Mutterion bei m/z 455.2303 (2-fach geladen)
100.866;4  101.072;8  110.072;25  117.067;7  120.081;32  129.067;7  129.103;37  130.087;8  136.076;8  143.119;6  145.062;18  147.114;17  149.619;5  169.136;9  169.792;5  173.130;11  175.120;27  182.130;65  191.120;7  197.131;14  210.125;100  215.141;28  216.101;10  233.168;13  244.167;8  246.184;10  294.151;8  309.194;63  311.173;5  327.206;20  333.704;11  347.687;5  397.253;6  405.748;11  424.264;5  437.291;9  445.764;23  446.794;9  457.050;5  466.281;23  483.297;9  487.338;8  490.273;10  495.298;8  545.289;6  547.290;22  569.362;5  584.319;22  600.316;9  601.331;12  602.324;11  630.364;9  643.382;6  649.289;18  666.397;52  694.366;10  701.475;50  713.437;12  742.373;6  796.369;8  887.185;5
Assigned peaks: a2 117.067, imm. F 120.081, y1-H2O 129.103, y1-NH3 130.087, b2 145.062, y1 147.114, b3 216.101, y2 294.151, y6^2+ 347.687, y5-CH4SO 483.297, y4 490.273, y6-CH4SO 630.364, y6 694.366
Ranking:
#1 SGAFGPVM[Oxidation]K | good
Formula: C40H64N10O12S | Mass error: +3.8 ppm | Share of listed intensity explained: 18% | Backbone bonds with an ion: 5 of 8 | Protein match: CRISPR-associated protein Cmr1 (DEACI_0434, A0A8S0Y046) | Residues: 77-85 | Protein's organism: Acididesulfobacillus acetoxydans | Observed mass: 908.446 Da | Order not fixed by the main ion series: S1-G2, F4-G5, P6-V7

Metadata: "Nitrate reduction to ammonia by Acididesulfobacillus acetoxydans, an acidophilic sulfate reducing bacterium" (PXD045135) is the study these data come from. The sample under study is from Acididesulfobacillus acetoxydans. Conditions of this sample: strain: DSM 29876; material: cells; medium: anoxic basal medium with glycerol and yeast extract; time: mid-exponential phase; treatment: nitrate as electron acceptor (20 mM nitrate). For digestion, trypsin was used. Instrument used: Orbitrap Exploris 480. Fragmentation used: HCD.